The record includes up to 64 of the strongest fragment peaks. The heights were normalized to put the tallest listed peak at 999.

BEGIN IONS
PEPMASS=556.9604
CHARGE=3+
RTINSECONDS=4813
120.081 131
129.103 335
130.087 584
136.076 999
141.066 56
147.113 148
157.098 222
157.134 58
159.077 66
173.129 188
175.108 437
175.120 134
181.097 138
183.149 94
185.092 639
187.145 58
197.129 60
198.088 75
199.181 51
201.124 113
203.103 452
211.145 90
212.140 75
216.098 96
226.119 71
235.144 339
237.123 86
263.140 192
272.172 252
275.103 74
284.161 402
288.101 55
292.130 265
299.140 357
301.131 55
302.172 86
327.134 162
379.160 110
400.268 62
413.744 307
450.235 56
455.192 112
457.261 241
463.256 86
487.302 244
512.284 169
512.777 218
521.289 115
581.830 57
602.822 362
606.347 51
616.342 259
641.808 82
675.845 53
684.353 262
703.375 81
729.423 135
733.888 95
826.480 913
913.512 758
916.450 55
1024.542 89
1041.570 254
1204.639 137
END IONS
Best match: TTVYYQSPLESKPR
Conf.: 0.99
Precursor mass error: +4.5 ppm
Share of listed intensity explained: 79%
Bond coverage: 12 of 13
Protein: ATPase family AAA domain-containing protein 2 (Atad2, G3X963)
Protein's organism: Mus musculus
Annotation: 136.076 = imm Y | 173.129 = int TV-CO | 175.108 = a_2 | 175.120 = y_1 | 183.149 = int PL-CO | 185.092 = b_2-H2O | 198.088 = int QS-H2O | 201.124 = int TV | 203.103 = b_2 | 211.145 = int PL | 216.098 = int QS | 235.144 = int VY-CO | 263.140 = int VY | 272.172 = y_2 | 284.161 = b_3-H2O | 292.130 = int YQ | 299.140 = int YY-CO | 302.172 = b_3 | 327.134 = int YY | 379.160 = int YQS | 400.268 = y_3 | 413.744 = y_7^2 | 455.192 = int YYQ | 457.261 = y_8^2 | 487.302 = y_4 | 512.284 = y_9-H2O^2 | 512.777 = y_9-NH3^2 | 521.289 = y_9^2 | 602.822 = y_10^2 | 616.342 = y_5 | 675.845 = y_11-NH3^2 | 684.353 = y_11^2 | 729.423 = y_6 | 733.888 = y_12^2 | 826.480 = y_7 | 913.512 = y_8 | 1024.542 = y_9-NH3 | 1041.570 = y_9 | 1204.639 = y_10

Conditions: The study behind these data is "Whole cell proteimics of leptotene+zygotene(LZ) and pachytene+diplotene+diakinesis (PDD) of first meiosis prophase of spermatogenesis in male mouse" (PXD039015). Organism: Mus musculus. enzyme=trypsin. Fragment spectra were generated by HCD and measured on Q Exactive Plus.